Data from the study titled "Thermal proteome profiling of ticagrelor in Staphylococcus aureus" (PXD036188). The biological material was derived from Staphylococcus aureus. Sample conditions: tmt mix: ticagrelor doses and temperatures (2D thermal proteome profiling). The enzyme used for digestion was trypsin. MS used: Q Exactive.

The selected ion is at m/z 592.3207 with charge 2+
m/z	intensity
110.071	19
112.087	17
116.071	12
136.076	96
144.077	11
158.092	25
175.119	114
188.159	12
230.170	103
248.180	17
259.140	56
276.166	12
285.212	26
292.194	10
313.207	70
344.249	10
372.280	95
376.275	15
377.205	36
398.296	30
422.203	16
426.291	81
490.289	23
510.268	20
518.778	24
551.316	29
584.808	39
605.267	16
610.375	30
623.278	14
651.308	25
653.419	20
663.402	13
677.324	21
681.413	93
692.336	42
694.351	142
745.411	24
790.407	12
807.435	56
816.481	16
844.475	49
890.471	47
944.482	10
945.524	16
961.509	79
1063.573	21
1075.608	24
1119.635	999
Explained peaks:
112.087  immonium R-17
136.076  immonium Y
158.092  y1-17
175.119  y1
230.170  tag ion
259.140  y2-17
276.166  y2
377.205  b1
422.203  y3-17
426.291  b2-64
490.289  b2
510.268  y4
610.375  b4-64
677.324  y6-17
681.413  b5-64
694.351  y6
745.411  b5
790.407  y7-17
807.435  y7
844.475  b6-64
890.471  b6-18
945.524  b7-64
Best match: (tmt)-M(ox)IPSAYTR [high]
Mods: a TMT 6/10/11-plex tag on the N-terminus and oxidation on M1 | Molecular formula: C49[13C]4H87N12[15N]O15S | Monoisotopic mass: 1182.6270 Da | Precursor mass error: -0.1 ppm | Matched intensity: 39% | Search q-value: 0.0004 | Order not fixed by the main ion series: P3-S4